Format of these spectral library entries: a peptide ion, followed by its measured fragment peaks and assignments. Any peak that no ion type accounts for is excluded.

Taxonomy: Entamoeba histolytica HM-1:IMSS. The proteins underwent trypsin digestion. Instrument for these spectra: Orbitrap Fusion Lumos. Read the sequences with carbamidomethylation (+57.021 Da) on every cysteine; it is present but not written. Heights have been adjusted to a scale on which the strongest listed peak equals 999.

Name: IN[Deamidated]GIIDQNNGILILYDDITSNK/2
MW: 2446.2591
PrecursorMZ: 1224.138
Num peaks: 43
199.181 117 int. II-CO
227.176 76 int. II
244.129 70 y2-NH3
258.145 217 a3
261.156 233 y2
286.140 741 b3
348.188 359 y3
371.229 511 a4
381.213 119 b4-H2O
394.125 71 int. YDD
399.224 560 b4
449.236 654 y4
484.314 249 a5
507.207 135 int. LYDD
512.313 96 b5
562.319 281 y5
627.334 219 b6
677.346 336 y6
792.372 400 y7
851.424 168 b8-H2O
869.438 99 b8
955.435 728 y8
983.477 86 b9
1023.469 164 b10-NH3
1040.500 129 b10
1068.520 999 y9
1125.589 125 a11
1136.563 206 b11-NH3
1153.584 196 b11
1181.603 515 y10
1249.648 103 b12-NH3
1266.670 187 b12
1294.688 807 y11
1379.756 125 b13
1407.770 81 y12
1408.784 97 y12 isotope
1464.796 359 y13
1578.831 211 y14
1692.879 268 y15
1803.911 111 y16-NH3
1820.945 118 y16
1935.968 266 y17
2049.047 82 y18
Match confidence: 95%

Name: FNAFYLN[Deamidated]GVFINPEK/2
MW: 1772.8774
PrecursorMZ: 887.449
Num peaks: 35
186.087 64 int. NA
191.117 59 int. AF-CO
199.108 74 int. PE-CO
212.103 50 int. NP
219.112 65 int. AF
227.103 175 int. PE
228.135 59 int. IN
233.165 60 int. FI-CO
234.124 82 a2
245.092 138 b2-NH3
258.145 81 y2-H2O
261.160 73 int. FI
262.119 999 b2
272.124 78 int. N[Deamidated]GV
276.155 55 y2
283.144 91 int. FY-CO
311.139 91 int. FY
316.129 62 b3-NH3
333.156 909 b3
373.208 513 y3
419.193 60 int. N[Deamidated]GVF
452.232 95 a4
469.243 67 y4-H2O
470.224 113 y4-NH3
480.224 67 b4
487.251 471 y4
496.219 74 int. NAFY
600.336 146 y5
747.403 266 y6
903.491 252 y8
1018.519 367 y9
1131.604 392 y10
1294.667 324 y11
1441.735 126 y12
1512.766 74 y13
Match confidence: 99%

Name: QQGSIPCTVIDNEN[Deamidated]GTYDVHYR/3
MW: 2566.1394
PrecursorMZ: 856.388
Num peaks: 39
201.124 125 int. SI
230.097 191 int. PC-CO
239.114 154 b2-H2O
240.098 649 b2-NH3
257.124 234 b2
258.091 442 int. PC
297.120 284 b3-NH3
338.183 397 y2
341.129 227 int. PCT-H2O
359.139 424 int. PCT
383.168 152 b4-H2O
384.151 435 b4-NH3
401.180 119 b4
426.706 112 y6++
458.208 513 int. SIPC
475.241 476 y3
477.229 126 y7++
496.251 573 b5-H2O
514.262 232 b5
571.292 270 int. PCTVI
574.310 601 y4
686.316 313 int. PCTVID
689.337 411 y5
852.399 430 y6
854.382 249 b8-H2O
953.450 490 y7
1010.469 883 y8
1018.443 160 y17-H2O++
1027.449 793 y17++
1066.538 107 b10-H2O
1125.495 794 y9
1254.538 379 y10
1368.580 525 y11
1466.582 208 y12-NH3
1483.606 999 y12
1579.657 173 y13-NH3
1596.694 691 y13
1695.768 132 y14
1796.811 164 y15
Match confidence: 99%